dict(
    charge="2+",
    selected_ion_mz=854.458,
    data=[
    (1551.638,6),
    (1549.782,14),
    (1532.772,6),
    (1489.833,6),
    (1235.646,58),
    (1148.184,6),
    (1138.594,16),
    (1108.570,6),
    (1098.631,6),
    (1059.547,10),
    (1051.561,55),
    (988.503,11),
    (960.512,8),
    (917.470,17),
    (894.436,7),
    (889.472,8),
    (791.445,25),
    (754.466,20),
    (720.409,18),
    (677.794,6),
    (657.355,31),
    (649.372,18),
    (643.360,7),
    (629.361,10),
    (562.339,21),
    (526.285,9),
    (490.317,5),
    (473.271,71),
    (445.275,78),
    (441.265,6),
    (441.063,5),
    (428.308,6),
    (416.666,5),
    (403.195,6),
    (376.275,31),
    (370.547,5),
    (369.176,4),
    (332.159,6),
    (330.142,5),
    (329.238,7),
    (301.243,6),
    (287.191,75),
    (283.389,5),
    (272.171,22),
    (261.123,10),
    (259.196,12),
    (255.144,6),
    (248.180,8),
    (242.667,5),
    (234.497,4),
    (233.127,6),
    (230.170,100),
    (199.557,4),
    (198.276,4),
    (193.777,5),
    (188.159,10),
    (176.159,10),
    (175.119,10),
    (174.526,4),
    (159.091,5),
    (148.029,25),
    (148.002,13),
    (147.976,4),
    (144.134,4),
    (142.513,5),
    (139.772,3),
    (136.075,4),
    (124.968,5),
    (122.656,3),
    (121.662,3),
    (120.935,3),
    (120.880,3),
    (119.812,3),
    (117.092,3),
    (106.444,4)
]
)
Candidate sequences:
- (+229.16)-GWPSPYAASGEK(+229.16) - 99%
PTMs: a TMT 6/10/11-plex tag on the N-terminus and a TMT 6/10/11-plex tag on K12; Elemental formula: C73[13C]8H120N16[15N]2O22; Intensity explained: 69%; Residues whose order the peaks leave open: P5-Y6, G10-E11
Matched peaks: 136.075 imm. Y | 159.091 imm. W | 230.170 cleaved tag | 233.127 int. PY-28 | 259.196 a1 | 261.123 int. PY | 287.191 b1 | 332.159 int. PYA | 376.275 y1 | 403.195 int. PYAA | 445.275 a2 | 473.271 b2 | 526.285 y8^2 | 562.339 y3 | 629.361 a4 | 649.372 y4 | 657.355 b4 | 720.409 y5 | 791.445 y6 | 889.472 a6 | 917.470 b6 | 960.512 a7 | 988.503 b7 | 1051.561 y8 | 1059.547 b8 | 1138.594 y9 | 1235.646 y10

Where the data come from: Species sampled: Mus musculus. Conditions of this sample: strain: C57BL/6J; genotype: wild type. The sample was digested using trypsin. Spectra from Orbitrap Fusion Lumos.